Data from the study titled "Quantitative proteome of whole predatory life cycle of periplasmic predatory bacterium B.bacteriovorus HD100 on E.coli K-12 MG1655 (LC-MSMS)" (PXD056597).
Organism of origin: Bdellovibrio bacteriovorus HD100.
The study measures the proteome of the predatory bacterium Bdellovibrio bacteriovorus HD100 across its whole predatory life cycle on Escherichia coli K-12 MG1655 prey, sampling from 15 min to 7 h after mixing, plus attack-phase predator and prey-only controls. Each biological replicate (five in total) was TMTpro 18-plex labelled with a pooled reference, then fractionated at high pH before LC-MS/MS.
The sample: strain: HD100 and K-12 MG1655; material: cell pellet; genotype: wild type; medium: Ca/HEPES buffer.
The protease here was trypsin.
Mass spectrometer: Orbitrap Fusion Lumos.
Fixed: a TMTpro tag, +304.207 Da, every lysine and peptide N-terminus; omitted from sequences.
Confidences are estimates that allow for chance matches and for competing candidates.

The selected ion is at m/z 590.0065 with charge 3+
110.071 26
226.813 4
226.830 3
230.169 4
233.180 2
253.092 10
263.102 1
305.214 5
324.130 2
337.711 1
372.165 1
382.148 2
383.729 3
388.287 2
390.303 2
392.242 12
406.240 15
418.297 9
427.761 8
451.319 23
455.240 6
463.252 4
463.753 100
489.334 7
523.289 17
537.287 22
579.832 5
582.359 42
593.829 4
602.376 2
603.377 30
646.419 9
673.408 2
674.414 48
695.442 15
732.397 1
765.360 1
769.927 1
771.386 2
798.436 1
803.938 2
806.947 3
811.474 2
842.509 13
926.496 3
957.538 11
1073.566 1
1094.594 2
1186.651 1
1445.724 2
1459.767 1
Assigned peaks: 451.32 = y1; 582.36 = y2; 695.44 = y3; 842.51 = y4; 957.54 = y5; 1094.59 = y6; 418.30 = b1; 489.33 = b2; 603.38 = b3; 674.41 = b4; 811.47 = b5; 406.24 = b5(2+); 926.50 = b6; 463.75 = b6(2+); 1073.57 = b7; 537.29 = b7(2+); 1186.65 = b8; 593.83 = b8(2+); 455.24 = b6-NH3(2+); 390.30 = a1; 646.42 = a4; 253.09 = HD internal; 263.10 = DF internal; 324.13 = AHD internal; 110.07 = imm(H); 305.21 = whole tag
Putative peptide: LANAHDFIMK, 99%
Modifications: only the fixed ones
Chemical formula: C68[13C]14H132N16[15N]4O20S
Mass error: -1.2 ppm
Share of listed intensity explained: 82%
Bonds covered: 9 of 9
Neutral mass: 1766.998 Da
Stretches of unproven order: none